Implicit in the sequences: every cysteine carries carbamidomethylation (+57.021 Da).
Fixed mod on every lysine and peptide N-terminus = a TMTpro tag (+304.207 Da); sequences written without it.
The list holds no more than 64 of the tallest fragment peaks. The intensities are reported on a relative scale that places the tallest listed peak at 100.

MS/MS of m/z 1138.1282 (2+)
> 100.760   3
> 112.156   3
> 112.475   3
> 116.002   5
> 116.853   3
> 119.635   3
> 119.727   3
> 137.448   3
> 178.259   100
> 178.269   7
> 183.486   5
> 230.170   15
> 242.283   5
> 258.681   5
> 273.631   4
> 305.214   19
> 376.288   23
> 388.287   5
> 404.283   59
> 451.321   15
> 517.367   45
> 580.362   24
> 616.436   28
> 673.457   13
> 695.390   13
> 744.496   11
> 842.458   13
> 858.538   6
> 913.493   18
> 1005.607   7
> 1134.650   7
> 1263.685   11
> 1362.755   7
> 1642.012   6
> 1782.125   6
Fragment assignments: 451.321 [y1 +K] | 580.362 [y2 +E] | 695.390 [y3 +D] | 842.458 [y4 +F] | 913.493 [y5 +A] | 404.283 [b1 +V] | 517.367 [b2 +L] | 616.436 [b3 +V] | 673.457 [b4 +G] | 744.496 [b5 +A] | 858.538 [b6 +N] | 1005.607 [b7 +F] | 1134.650 [b8 +E] | 1263.685 [b9 +E] | 1362.755 [b10 +V] | 376.288 [a1] | 305.214 [intact tag]
Best candidate: VLVGANFEEVAFDEK
Chance of being right: 0.99
Other possibilities: n/a
Formula: C92[13C]14H165N19[15N]4O31
Error: +1.1 ppm
Matched intensity: 64%
Bond coverage: 14 of 14
From protein: Protein disulfide-isomerase (P4hb, P09103)
Protein's organism: Mus musculus
Precursor neutral mass: 2274.242 Da

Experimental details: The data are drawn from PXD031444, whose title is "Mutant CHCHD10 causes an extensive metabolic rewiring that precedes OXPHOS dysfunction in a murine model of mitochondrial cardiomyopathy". The specimen is from Mus musculus. Recorded for this sample: material: heart. The digest was prepared with trypsin. Spectra were acquired by HCD fragmentation; the instrument was Orbitrap Fusion Lumos.